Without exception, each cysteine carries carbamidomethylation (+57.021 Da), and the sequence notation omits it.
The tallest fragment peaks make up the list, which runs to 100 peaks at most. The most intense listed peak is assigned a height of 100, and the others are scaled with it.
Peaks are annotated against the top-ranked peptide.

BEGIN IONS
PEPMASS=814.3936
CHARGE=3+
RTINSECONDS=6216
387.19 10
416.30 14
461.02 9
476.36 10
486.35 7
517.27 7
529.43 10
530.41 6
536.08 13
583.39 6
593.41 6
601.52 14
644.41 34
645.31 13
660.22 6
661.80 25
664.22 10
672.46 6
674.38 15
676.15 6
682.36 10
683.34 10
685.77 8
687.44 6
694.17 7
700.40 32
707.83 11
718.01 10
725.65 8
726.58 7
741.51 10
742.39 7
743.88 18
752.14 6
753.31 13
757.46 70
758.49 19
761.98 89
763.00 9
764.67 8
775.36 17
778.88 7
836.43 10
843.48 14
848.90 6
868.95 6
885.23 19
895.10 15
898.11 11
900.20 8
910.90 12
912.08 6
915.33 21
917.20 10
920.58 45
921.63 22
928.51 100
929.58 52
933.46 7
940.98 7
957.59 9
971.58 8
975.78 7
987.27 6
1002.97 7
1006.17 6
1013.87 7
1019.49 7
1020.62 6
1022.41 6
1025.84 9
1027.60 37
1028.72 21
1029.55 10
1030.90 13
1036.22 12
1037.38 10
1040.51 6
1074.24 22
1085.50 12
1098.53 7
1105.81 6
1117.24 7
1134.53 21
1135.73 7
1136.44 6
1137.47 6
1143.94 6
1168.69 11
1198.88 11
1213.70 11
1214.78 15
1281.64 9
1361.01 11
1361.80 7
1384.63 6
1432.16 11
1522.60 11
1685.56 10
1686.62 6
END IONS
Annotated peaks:
y4 486.35
y6 644.41
y6+i 645.31
b6-H2O 682.36
b6-NH3 683.34
b12^2 685.77
b6 700.40
y14-H2O^2 718.01
y7 757.46
y7+i 758.49
b14^2 778.88
y17^2 928.51
y11 1168.69
Best match: DEPRSDECGINPGEKIASIPT[Formyl]K
Estimated probability: 0.25
Close rivals: DEPRSDECGINPGEKIAS[Formyl]IPTK (0.10)

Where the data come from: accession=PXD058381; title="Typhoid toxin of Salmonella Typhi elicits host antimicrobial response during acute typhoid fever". The sample was taken from Homo sapiens. Conditions of this sample: material: blood plasma, immunodepleted of 14 abundant proteins. The enzyme used for digestion was trypsin. Acquisition: CID on LTQ Orbitrap Elite. Fragments were measured at unit resolution, so match them within 0.5 m/z.